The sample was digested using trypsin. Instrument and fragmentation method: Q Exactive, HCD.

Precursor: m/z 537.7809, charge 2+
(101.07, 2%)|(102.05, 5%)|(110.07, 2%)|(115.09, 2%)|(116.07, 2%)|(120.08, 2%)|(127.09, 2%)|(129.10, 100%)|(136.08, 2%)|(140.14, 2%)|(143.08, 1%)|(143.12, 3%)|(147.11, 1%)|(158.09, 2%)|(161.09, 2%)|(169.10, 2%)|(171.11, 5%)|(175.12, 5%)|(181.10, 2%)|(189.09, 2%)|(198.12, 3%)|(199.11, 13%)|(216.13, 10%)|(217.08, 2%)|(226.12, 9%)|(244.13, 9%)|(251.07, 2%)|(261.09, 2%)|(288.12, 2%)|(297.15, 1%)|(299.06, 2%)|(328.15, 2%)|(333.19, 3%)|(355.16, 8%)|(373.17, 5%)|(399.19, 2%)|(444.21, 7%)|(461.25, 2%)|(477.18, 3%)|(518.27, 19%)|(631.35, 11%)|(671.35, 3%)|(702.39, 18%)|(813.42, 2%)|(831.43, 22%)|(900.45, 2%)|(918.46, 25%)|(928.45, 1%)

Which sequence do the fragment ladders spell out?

Converting the precursor at m/z 537.7809 (2+) to neutral mass gives 1073.547 Da.

y-ion ladder, read starting at the C-terminus, from H2O plus a proton (19.018):
y1 175.12: +156.10 = R
y3 333.19: +158.07 = maybe A + S, or G + T; order not shown
y4 461.25: +128.06 = Q
y5 518.27: +57.02 = G
y6 631.35: +113.08 = L/I
y7 702.39: +71.04 = A
y8 831.43: +129.04 = E
y9 918.46: +87.03 = S
Step from the final y ion to the whole peptide (MH+): 156.09 = V with the terminal +57.02

b ladder from the N-terminus, baseline proton = 1.007:
b2 244.13: +243.12 = maybe D + K, or R + S; order not shown
b3 373.17: +129.04 = E
b4 444.21: +71.04 = A
b 900.45: +456.24 = an open gap
Step from the final b ion to the whole peptide (MH+ - H2O): 156.09 = R

Partial sequence: (cam)-VSEALGQ{158.07}R. Read L as L or I.

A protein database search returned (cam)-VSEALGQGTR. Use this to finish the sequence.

Gap 158.07 -> GT (158.069)
Whole peptide: calculated 1073.547 Da, measured 1073.547.

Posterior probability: 85%
Marked peaks:
  101.07 imm. Q
  102.05 imm. E
  129.10 a1
  143.12 LG-CO internal
  158.09 y1-NH3
  171.11 LG internal
  175.12 y1
  189.09 SE-CO internal
  216.13 a2
  217.08 SE internal
  226.12 b2-H2O
  244.13 b2
  288.12 SEA internal
  333.19 y3
  355.16 b3-H2O
  373.17 b3
  444.21 b4
  461.25 y4
  518.27 y5
  631.35 y6
  702.39 y7
  813.42 y8-H2O
  831.43 y8
  900.45 b9
  918.46 y9